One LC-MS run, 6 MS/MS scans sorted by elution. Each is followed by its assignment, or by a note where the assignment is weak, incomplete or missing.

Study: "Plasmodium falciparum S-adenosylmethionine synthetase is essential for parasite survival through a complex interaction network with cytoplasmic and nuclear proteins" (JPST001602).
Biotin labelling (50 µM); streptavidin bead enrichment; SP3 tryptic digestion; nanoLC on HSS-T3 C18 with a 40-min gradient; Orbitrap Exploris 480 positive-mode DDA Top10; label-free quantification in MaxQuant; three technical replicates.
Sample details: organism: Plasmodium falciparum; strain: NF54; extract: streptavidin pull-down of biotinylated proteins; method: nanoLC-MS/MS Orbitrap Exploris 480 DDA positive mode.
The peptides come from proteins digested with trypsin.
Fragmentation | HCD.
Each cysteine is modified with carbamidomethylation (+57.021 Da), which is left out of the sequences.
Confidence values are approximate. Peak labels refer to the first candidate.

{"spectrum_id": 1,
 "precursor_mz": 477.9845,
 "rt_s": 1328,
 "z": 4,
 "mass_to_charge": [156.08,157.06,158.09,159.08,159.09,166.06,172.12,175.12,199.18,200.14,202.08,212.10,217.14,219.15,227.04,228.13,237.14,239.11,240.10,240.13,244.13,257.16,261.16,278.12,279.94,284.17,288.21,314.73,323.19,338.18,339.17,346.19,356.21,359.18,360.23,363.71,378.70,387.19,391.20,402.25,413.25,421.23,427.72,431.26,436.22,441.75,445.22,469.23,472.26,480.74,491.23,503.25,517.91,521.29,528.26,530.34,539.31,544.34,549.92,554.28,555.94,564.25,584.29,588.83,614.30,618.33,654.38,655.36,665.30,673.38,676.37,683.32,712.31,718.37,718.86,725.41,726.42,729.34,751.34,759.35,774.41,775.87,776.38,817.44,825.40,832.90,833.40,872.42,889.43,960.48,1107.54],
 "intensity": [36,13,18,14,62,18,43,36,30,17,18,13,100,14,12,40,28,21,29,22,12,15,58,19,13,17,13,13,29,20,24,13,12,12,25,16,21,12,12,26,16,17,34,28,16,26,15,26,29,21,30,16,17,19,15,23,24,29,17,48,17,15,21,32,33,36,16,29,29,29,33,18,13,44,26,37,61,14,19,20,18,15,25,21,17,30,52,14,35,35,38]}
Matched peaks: y1 = 175.12; y3 = 402.25; y4 = 530.34; y5++ = 323.19; y6 = 774.41; y7 = 889.43; y7++ = 445.22; y8 = 960.48; y8++ = 480.74; y9 = 1107.54; y9++ = 554.28; y10++ = 618.33; y12++ = 718.37; y13++ = 775.87; y14++ = 832.90; b3 = 359.18; y1-NH3 = 158.09; y4-NH3++ = 257.16; y6-H2O++ = 378.70; y7-NH3 = 872.42; y7-H2O++ = 436.22; a2 = 217.14; y13++ M+1 = 776.38; y14++ M+1 = 833.40
Peptide call: MINDAEKFADEDKNLR
Match confidence: very strong
Mods: none
Probably mixed in: QQVFEKELAVNK, charge 3, m/z 478.27; its peaks: y2 = 261.16; y3 = 360.23; y4 = 431.26; y5 = 544.34; y6 = 673.38

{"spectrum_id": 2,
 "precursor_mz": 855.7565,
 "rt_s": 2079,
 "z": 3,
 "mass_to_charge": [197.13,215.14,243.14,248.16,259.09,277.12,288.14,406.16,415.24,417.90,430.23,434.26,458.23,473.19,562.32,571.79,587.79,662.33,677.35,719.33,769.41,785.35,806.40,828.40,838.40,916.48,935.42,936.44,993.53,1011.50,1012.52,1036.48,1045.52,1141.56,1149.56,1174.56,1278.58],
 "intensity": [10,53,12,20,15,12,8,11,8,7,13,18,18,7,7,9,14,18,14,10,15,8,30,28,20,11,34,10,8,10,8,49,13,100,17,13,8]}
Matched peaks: y2 = 248.16; y4 = 434.26; y5 = 562.32; y6 = 677.35; y7 = 806.40; y8 = 935.42; y9 = 1036.48; y10 = 1149.56; b2 = 243.14; b9-H2O = 993.53; b10-NH3 = 1141.56; b16-NH3++ = 936.44; a2 = 215.14; PV internal = 197.13; EE internal = 259.09; FE internal = 277.12; FEE internal = 406.16
Peptide call: ELPVKEESVFEELTEEDQSVTK
Match confidence: strong
Mods: none

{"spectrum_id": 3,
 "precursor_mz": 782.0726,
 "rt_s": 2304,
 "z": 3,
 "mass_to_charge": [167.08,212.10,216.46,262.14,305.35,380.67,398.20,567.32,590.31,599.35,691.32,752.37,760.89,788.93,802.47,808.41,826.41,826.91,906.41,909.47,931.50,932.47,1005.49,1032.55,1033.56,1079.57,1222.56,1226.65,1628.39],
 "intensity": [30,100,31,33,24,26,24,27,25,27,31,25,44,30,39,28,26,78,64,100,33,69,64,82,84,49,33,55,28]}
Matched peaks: y5 = 567.32; y9 = 909.47; y12 = 1226.65; b5 = 691.32; b7 = 906.41; b8 = 1005.49; b6-H2O++ = 380.67
Peptide call: RYNEQSQVIGFLGGIDGLYSK
Match confidence: strong
Mods: none

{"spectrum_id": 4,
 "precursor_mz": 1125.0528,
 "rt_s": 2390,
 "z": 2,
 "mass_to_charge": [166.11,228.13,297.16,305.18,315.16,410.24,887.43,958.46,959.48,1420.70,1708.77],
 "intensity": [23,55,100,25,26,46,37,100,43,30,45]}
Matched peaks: y3 = 305.18; y8 = 887.43; y9 = 958.46; y15 = 1708.77; b2 = 228.13; b3 = 315.16; b3-H2O = 297.16; b4-H2O = 410.24
Peptide call: NLSLLCEYQAVASANFYSAK
Match confidence: strong
Mods: only the fixed ones

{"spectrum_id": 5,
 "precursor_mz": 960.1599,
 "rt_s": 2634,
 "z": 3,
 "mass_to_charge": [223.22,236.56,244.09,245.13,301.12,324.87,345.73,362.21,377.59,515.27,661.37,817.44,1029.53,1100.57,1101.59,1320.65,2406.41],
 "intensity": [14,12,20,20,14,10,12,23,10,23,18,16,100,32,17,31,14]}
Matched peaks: y4 = 362.21; y6 = 661.37; y8 = 817.44; y10 = 1029.53; y10++ = 515.27; y11 = 1100.57; y13 = 1320.65; NE internal = 244.09; NEG internal = 301.12
Peptide call: TINEGQTILVVFNEGYAPDGVWLGGTK
Match confidence: weak

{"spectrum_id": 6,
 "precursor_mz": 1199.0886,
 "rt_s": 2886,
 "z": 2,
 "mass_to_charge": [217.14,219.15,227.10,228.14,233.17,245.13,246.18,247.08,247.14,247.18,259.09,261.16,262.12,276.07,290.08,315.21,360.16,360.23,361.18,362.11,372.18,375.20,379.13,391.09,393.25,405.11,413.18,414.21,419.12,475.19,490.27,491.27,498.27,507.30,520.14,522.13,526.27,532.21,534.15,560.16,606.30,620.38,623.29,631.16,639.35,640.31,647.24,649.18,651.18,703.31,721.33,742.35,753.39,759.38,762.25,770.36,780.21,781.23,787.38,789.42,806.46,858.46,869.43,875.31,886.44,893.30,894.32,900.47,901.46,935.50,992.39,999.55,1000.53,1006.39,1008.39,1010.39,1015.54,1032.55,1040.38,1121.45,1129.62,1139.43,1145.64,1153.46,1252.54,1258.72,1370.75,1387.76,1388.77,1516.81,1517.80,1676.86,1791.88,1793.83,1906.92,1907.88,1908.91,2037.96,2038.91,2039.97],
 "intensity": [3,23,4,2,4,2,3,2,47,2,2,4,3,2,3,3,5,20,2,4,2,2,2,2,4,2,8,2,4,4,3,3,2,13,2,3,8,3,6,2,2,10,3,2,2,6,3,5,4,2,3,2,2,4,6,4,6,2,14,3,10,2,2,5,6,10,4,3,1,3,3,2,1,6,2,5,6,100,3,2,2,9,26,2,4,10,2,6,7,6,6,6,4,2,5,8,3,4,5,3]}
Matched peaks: y2 = 246.18; y3 = 393.25; y4 = 507.30; y5 = 620.38; y6 = 806.46; y7 = 935.50; y8 = 1032.55; y9 = 1145.64; y10 = 1258.72; y11 = 1387.76; y12 = 1516.81; y13 = 1676.86; y14 = 1791.88; y15 = 1906.92; y16 = 2037.96; b2 = 247.14; b3 = 360.23; b4 = 491.27; b5 = 606.30; b6 = 721.33; b8 = 1010.39; b9 = 1139.43; b10 = 1252.54; y4-NH3 = 490.27; y8-NH3 = 1015.54; y11-NH3 = 1370.75; b6-H2O = 703.31; b8-H2O = 992.39; b9-H2O = 1121.45; a2 = 219.15; IM-CO internal = 217.14; PE internal = 227.10; LN internal = 228.14; FI-CO internal = 233.17; IM internal = 245.13; MD internal = 247.08; EE internal = 259.09; FI internal = 261.16; NF internal = 262.12; DC internal = 276.07; CE internal = 290.08; IMD internal = 360.16; MDD internal = 362.11; EEI internal = 372.18; LNF internal = 375.20; DDC internal = 391.09; DCE internal = 405.11; PEW internal = 413.18; CEE internal = 419.12; IMDD internal = 475.19; DDCE internal = 520.14; MDDC internal = 522.13; IPEW internal = 526.27; CEEI internal = 532.21; PEWLN internal = 640.31; PEWLNF internal = 787.38; y11 M+1 = 1388.77; y12 M+1 = 1517.80
Peptide call: VFIMDDCEEIIPEWLNFVK
Match confidence: very strong
Mods: only the fixed ones